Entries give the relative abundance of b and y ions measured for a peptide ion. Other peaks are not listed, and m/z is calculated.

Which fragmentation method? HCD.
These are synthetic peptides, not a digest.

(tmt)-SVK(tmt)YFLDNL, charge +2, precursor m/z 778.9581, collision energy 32
246.145 <20> <y2>
317.202 <40> <b1>
416.271 <40> <b2>
468.800 <90> <b4²⁺>
542.334 <230> <b5²⁺>
598.876 <210> <b6²⁺>
656.389 <999> <b7²⁺>
713.411 <300> <b8²⁺>
773.529 <30> <b3>
936.592 <20> <b4>
1083.660 <20> <b5>
1141.646 <20> <y7>
1196.744 <10> <b6>
1240.714 <10> <y8>
1311.771 <10> <b7>

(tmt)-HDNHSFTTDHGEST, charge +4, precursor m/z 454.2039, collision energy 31
120.066 <782> <y1>
184.118 <33> <b1²⁺>
207.098 <76> <y2>
241.632 <33> <b2²⁺>
274.135 <43> <b5³⁺>
298.653 <119> <b3²⁺>
367.183 <695> <b4²⁺>
367.229 <87> <b1>
410.699 <847> <b5²⁺>
474.551 <445> <b10³⁺>
482.256 <956> <b2>
484.233 <228> <b6²⁺>
493.559 <597> <b11³⁺>
534.757 <119> <b7²⁺>
536.573 <727> <b12³⁺>
541.225 <54> <y10²⁺>
565.583 <282> <b13³⁺>
596.299 <500> <b3>
642.794 <999> <b9²⁺>
733.358 <87> <b4>
739.834 <54> <b11²⁺>
746.295 <98> <y7>
847.343 <76> <y8>

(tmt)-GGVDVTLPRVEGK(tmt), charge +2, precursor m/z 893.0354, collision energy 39
287.192 <130> <b1>
344.213 <230> <b2>
376.276 <110> <y1>
433.297 <250> <y2>
443.282 <120> <b3>
457.785 <50> <y6²⁺>
514.327 <20> <y7²⁺>
558.308 <999> <b4>
562.340 <130> <y3>
562.835 <40> <b9²⁺>
614.385 <100> <y9²⁺>
657.377 <260> <b5>
661.408 <120> <y4>
758.425 <370> <b6>
817.509 <20> <y5>
871.509 <270> <b7>
914.562 <130> <y6>
1027.646 <50> <y7>
1128.694 <50> <y8>
1227.762 <230> <y9>
1342.789 <50> <y10>
1352.774 <40> <b11>

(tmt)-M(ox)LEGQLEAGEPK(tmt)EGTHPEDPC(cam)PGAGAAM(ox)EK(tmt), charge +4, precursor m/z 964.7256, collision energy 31
376.276 <272> <y1>
505.318 <272> <y2>
538.784 <999> <y9²⁺>
619.332 <91> <b3>
652.354 <272> <y3>
667.326 <545> <y11²⁺>
723.391 <363> <y4>
728.045 <182> <b16³⁺>
794.428 <182> <y5>
803.410 <182> <b18³⁺>
804.412 <363> <b5>
837.887 <454> <y14²⁺>
841.753 <636> <b19³⁺>
851.449 <545> <y6>
879.479 <91> <b12²⁺>
917.496 <91> <b6>
922.487 <272> <y7>
927.447 <272> <b21³⁺>
1002.484 <91> <b24³⁺>
1046.539 <272> <b7>
1076.561 <908> <y9>
1091.564 <545> <b16²⁺>
1262.125 <272> <b19²⁺>
1303.640 <182> <b10>
1333.644 <545> <y11>

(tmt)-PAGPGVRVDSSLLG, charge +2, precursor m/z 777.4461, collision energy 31
189.123 <80> <y2>
398.260 <180> <b2>
432.766 <70> <b7²⁺>
455.282 <130> <b3>
482.301 <30> <b8²⁺>
539.814 <999> <b9²⁺>
583.330 <60> <b10²⁺>
626.846 <190> <b11²⁺>
683.388 <619> <b12²⁺>
708.424 <90> <b6>
739.930 <869> <b13²⁺>
846.468 <20> <y8>
1078.621 <20> <b9>
1099.611 <90> <y11>
1156.632 <110> <y12>
1227.669 <60> <y13>
1252.685 <20> <b11>
1365.769 <40> <b12>

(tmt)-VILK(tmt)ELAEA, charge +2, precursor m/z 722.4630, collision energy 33
290.135 <20> <y3>
329.239 <350> <b1>
442.323 <170> <b2>
456.836 <140> <b4²⁺>
521.357 <480> <b5²⁺>
555.407 <100> <b3>
577.899 <759> <b6²⁺>
613.418 <919> <b7²⁺>
677.939 <999> <b8²⁺>
889.519 <110> <y6>
912.665 <20> <b4>
1002.603 <130> <y7>
1115.687 <240> <y8>
1225.828 <20> <b7>

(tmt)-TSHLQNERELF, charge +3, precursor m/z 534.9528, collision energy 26
166.086 <333> <y1>
278.158 <666> <b3²⁺>
334.700 <333> <b4²⁺>
398.729 <444> <b5²⁺>
418.250 <111> <b2>
455.751 <111> <b6²⁺>
520.272 <111> <b7²⁺>
524.775 <111> <y8²⁺>
555.309 <999> <b3>
662.844 <222> <b9²⁺>
668.393 <222> <b4>
719.386 <444> <b10²⁺>
807.400 <555> <y6>
935.458 <555> <y7>
1048.542 <111> <y8>

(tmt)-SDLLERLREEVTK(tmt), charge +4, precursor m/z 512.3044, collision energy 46
317.202 <70> <b1>
376.276 <310> <y1>
404.914 <20> <b8³⁺>
420.593 <60> <y8³⁺>
432.229 <999> <b2>
447.928 <20> <b9³⁺>
472.274 <80> <b6²⁺>
477.323 <539> <y2>
490.942 <60> <b10³⁺>
495.793 <30> <y6²⁺>
501.302 <20> <y10³⁺>
538.996 <140> <y11³⁺>
545.313 <390> <b3>
552.335 <80> <y7²⁺>
576.392 <150> <y3>
658.397 <110> <b4>
705.434 <50> <y4>
735.909 <20> <b10²⁺>
787.440 <60> <b5>
834.477 <30> <y5>

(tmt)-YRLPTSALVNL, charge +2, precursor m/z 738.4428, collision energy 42
132.102 <60> <y1>
246.145 <200> <y2>
345.213 <20> <y3>
393.234 <70> <b1>
430.763 <60> <b5²⁺>
474.279 <480> <b6²⁺>
509.798 <999> <b7²⁺>
549.335 <170> <b2>
566.340 <599> <b8²⁺>
615.874 <110> <b9²⁺>
616.366 <80> <y6>
662.419 <40> <b3>
672.896 <50> <b10²⁺>
860.519 <10> <b5>
947.551 <100> <b6>
1018.588 <270> <b7>
1131.672 <140> <b8>
1230.741 <20> <b9>

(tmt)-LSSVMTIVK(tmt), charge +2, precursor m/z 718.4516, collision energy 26
343.254 <849> <b1>
376.276 <999> <y1>
430.286 <360> <b2>
475.344 <919> <y2>
517.318 <280> <b3>
588.428 <380> <y3>
616.387 <679> <b4>
689.476 <589> <y4>
747.427 <579> <b5>
820.516 <799> <y5>
848.475 <480> <b6>
919.585 <230> <y6>
961.559 <619> <b7>
1006.617 <360> <y7>
1060.627 <659> <b8>
1093.649 <939> <y8>

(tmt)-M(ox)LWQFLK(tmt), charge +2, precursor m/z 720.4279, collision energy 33
376.276 <999> <y1>
377.206 <589> <b1>
489.360 <529> <y2>
490.290 <360> <b2>
636.428 <709> <y3>
676.369 <300> <b3>
764.487 <599> <y4>
804.428 <210> <b4>
950.566 <450> <y5>
1063.650 <300> <y6>

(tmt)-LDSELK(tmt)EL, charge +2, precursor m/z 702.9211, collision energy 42
132.102 <10> <y1>
343.254 <380> <b1>
458.281 <999> <b2>
545.313 <240> <b3>
572.853 <190> <b6²⁺>
618.402 <370> <y3>
637.374 <170> <b7²⁺>
674.356 <809> <b4>
731.486 <240> <y4>
787.440 <390> <b5>
860.529 <60> <y5>
947.561 <330> <y6>
1062.588 <190> <y7>